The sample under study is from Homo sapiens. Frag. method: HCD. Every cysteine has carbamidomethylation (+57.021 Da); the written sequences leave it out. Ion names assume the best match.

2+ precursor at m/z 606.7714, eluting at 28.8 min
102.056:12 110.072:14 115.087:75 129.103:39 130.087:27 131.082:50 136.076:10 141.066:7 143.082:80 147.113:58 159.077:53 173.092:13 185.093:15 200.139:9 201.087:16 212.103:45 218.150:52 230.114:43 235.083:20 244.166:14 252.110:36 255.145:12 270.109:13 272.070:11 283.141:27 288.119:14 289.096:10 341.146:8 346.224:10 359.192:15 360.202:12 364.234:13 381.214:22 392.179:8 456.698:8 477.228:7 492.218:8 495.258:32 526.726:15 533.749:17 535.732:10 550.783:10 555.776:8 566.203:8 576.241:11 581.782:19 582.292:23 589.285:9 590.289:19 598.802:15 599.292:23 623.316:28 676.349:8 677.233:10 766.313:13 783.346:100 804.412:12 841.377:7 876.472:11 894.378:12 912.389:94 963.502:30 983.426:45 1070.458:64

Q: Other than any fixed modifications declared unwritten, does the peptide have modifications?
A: No.

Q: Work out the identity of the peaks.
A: 147.113 -> y(1) +K, 218.150 -> y(2) +A, 381.214 -> y(3) +Y, 495.258 -> y(4) +N, 623.316 -> y(5) +Q, 783.346 -> y(6) +C, 392.179 -> y(6)²⁺, 912.389 -> y(7) +E, 456.698 -> y(7)²⁺, 983.426 -> y(8) +A, 492.218 -> y(8)²⁺, 1070.458 -> y(9) +S, 535.732 -> y(9)²⁺, 143.082 -> b(2) +AA, 230.114 -> b(3) +S, 129.103 -> y(1)-H2O, 130.087 -> y(1)-NH3, 200.139 -> y(2)-H2O, 766.313 -> y(6)-NH3, 894.378 -> y(7)-H2O, 526.726 -> y(9)-H2O²⁺, 212.103 -> b(3)-H2O, 283.141 -> b(4)-H2O, 115.087 -> a(2), 131.082 -> int AS-CO, 141.066 -> int AS-H2O, 159.077 -> int AS, 173.092 -> int AE-CO, 201.087 -> int AE, 270.109 -> int SAE-H2O, 288.119 -> int SAE, 289.096 -> int CQ, 566.203 -> int CQNY, 102.056 -> immonium E, 136.076 -> immonium Y

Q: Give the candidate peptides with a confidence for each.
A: AASAECQNYAK
P(correct): 99%
Next best: n/a

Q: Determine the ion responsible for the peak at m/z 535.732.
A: It is y(9)²⁺ at m/z 535.732: the last 9 residues (SAECQNYAK), charge 2+.

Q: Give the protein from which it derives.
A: Ribosome-binding protein 1 (RRBP1, Q9P2E9), residues 1211 to 1221.

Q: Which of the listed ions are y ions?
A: y1, y2, y3, y4, y5, y6, y7, y8 and y9.